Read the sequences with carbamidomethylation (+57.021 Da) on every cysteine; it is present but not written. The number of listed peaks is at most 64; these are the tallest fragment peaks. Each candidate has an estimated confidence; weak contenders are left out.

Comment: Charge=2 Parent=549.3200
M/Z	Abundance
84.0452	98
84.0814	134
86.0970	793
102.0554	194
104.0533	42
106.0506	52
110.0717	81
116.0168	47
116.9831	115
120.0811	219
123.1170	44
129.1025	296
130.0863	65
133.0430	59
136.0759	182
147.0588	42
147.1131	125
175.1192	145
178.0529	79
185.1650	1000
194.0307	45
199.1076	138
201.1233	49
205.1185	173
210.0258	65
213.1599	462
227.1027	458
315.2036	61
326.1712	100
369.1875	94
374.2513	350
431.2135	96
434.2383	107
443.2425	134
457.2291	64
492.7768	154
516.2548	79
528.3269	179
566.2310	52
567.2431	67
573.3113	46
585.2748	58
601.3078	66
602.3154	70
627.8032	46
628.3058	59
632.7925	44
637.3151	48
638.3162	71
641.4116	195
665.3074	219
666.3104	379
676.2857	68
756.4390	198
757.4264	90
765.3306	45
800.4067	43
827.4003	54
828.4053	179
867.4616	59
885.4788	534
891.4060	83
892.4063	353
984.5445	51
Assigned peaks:
y1 +K 147.11
y3 +PA 315.20
y5 +GR 528.33
y6 +L 641.41
y7 +D 756.44
y8 +E 885.48
y8^2+ 443.24
y9 +V 984.54
y9^2+ 492.78
b2 +LV 213.16
b4 +ED 457.23
y1-18 129.10
y1-17 130.09
y2-17 201.12
y8-18 867.46
y8-18^2+ 434.24
a2 185.17
imm E-18 84.05
imm K-17 84.08
imm L/I 86.10
imm E 102.06
Candidates:
* LVEDLGRPAK (firm, 99%)
Formula: C48H84N14O15
Theoretical neutral mass: 1096.6241 Da
Error: +1.3 ppm
Intensity explained: 51%
Backbone bonds with an ion: 7 of 9
Taxon: Ectocarpus siliculosus
Neutral mass: 1096.625 Da
Termini: one end was not made by the enzyme
Order not fixed by the main ion series: G6-R7, P8-A9

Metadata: Sample: Ectocarpus siliculosus. The sample: strain: Ec32; material: histones from isolated nuclei; extract: acid-extracted histones, SDS-PAGE gel band, protease digest. Proteins were digested with trypsin. MS/MS on Q Exactive HF-X, fragmentation by HCD.